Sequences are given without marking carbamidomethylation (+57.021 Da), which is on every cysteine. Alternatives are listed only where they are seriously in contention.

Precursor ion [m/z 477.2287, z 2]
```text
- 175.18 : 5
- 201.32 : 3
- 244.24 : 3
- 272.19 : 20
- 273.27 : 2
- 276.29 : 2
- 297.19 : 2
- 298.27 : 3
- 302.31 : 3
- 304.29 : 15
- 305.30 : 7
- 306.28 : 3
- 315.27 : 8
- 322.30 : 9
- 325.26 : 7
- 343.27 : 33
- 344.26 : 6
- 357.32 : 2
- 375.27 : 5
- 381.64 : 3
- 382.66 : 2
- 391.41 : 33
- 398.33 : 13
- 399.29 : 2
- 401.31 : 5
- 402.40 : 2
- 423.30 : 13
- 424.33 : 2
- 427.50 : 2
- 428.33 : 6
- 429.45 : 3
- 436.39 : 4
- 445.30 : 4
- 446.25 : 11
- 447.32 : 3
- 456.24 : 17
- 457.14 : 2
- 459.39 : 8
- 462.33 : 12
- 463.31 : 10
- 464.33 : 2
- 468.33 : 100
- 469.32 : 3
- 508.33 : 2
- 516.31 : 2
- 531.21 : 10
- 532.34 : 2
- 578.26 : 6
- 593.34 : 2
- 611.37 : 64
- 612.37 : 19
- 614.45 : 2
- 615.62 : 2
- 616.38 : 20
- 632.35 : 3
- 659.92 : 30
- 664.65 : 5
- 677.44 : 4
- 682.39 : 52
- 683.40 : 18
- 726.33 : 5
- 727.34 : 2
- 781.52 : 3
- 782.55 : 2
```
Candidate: GDVAMGTFR
Assignment confidence: very high, 99%
Competing matches: none close
Mods: none
Elemental formula: C40H64N12O13S
Theoretical neutral mass: 952.4437 Da
Matched intensity: 72%
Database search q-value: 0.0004
Observed mass: 952.443 Da
Order not fixed by the main ion series: G1-D2, M5-G6
Labelled peaks:
- precursor-H2O++, 468.33
- y5, 611.37
- y6, 682.39
- y7++, 391.41
- b4, 343.27
- b3, 272.19
- y5 isotope, 612.37
- y6 isotope, 683.40
- b5-H2O, 456.24
- y2-H2O, 304.29
- y3, 423.30
- y4-H2O, 462.33
- a5, 446.25
- b6, 531.21
- y2, 322.30
- a4, 315.27
- b4-H2O, 325.26
- y1, 175.18
- a3, 244.24
- b7, 632.35
- y7, 781.52
- y5-H2O, 593.34
- y3 isotope, 424.33
- b6 isotope, 532.34
- y7 isotope, 782.55
- b5-H2O isotope, 457.14

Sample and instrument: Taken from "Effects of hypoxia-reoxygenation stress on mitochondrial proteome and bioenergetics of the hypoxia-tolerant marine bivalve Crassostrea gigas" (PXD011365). Sample species: Magallana gigas. Sample details: material: gill mitochondria; extract: phosphoprotein-enriched mitochondrial proteins. The proteins were cleaved with trypsin. The fragment scans are low resolution (about ±0.5 m/z).